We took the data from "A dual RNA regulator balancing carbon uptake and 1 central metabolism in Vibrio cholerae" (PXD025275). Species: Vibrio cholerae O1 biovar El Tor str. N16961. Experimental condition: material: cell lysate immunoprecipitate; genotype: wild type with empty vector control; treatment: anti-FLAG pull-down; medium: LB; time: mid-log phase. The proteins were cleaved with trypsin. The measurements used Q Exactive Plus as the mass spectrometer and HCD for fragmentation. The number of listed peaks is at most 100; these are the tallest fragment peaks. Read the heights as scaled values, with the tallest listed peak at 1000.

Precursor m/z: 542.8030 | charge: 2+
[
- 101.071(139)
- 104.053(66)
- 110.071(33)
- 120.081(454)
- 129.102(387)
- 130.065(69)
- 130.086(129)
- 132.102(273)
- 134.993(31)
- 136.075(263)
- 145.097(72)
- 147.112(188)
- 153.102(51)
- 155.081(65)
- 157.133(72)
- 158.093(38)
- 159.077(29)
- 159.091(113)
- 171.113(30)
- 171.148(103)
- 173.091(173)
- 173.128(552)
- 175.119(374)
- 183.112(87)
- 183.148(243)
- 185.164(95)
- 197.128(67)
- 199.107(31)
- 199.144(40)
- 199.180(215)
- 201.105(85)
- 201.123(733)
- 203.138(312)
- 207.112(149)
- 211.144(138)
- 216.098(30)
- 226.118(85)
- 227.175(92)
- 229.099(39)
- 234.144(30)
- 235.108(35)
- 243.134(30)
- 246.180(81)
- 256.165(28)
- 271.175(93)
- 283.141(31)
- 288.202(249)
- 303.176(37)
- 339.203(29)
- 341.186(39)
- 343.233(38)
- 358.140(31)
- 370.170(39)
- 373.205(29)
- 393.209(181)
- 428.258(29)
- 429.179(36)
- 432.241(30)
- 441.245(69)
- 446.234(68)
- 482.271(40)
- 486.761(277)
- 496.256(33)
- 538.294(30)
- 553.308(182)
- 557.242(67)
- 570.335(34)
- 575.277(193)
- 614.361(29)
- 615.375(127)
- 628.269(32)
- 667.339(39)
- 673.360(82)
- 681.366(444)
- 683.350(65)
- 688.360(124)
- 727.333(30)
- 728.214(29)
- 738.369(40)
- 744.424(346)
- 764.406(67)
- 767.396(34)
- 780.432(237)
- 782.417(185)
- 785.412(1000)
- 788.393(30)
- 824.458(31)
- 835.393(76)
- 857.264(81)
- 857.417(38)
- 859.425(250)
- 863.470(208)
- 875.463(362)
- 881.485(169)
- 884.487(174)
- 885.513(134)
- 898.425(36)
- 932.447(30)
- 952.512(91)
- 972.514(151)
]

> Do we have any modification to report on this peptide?
None to report.

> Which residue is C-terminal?
Arginine (R)

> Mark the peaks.
y1 +R (175.119), y4 +EAA (446.234), y5 +E (575.277), y6 +I (688.360), y7 +P (785.412), y7++ (393.209), y8 +V (884.487), b2 +TV (201.123), y1-NH3 (158.093), y7-H2O (767.396), b2-H2O (183.112), a2 (173.128)

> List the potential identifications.
TVVPIEEAAR (near certain, 99%)